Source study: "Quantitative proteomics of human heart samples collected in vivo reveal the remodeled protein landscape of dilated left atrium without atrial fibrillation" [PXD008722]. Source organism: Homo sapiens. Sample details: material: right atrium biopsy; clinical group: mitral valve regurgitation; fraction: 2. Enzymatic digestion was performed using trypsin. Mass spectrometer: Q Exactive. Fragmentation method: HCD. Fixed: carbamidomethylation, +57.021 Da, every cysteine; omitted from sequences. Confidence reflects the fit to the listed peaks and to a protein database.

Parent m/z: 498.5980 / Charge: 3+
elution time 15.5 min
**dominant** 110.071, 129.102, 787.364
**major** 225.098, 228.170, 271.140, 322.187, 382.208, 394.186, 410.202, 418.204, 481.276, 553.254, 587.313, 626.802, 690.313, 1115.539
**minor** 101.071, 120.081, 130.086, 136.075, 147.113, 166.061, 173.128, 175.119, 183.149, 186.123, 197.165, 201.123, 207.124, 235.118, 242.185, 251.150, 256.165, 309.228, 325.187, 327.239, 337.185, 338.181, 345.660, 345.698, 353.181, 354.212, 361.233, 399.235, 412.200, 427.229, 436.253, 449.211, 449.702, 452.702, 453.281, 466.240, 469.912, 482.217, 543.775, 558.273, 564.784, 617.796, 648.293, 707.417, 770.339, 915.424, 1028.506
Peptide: KLHSLQPHACFR
Probability correct: 0.99
Molecular formula: C66H104N22O16S; Calculated mass: 1492.7721 Da; Mass error: +0.0 ppm; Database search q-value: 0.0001; Precursor neutral mass: 1492.772 Da; Stretches of unproven order: K1-L2
Identified fragments:
imm Q	101.071
imm H	110.071
imm F	120.081
internal SL-CO	173.128
y1	175.119
internal SL	201.123
internal PH-CO	207.124
internal HS	225.098
internal PH	235.118
b2	242.185
internal LH	251.150
y2	322.187
internal LHS	338.181
y5++	345.660
b6-NH3++	345.698
b6++	354.212
b3-H2O	361.233
y6++	394.186
y10+++	418.204
y7-NH3++	449.702
internal HSLQ	466.240
y3	482.217
y4	553.254
y9++	558.273
y10-H2O++	617.796
y10++	626.802
y5	690.313
b6	707.417
y6-NH3	770.339
y6	787.364
y7	915.424
y8	1028.506
y9	1115.539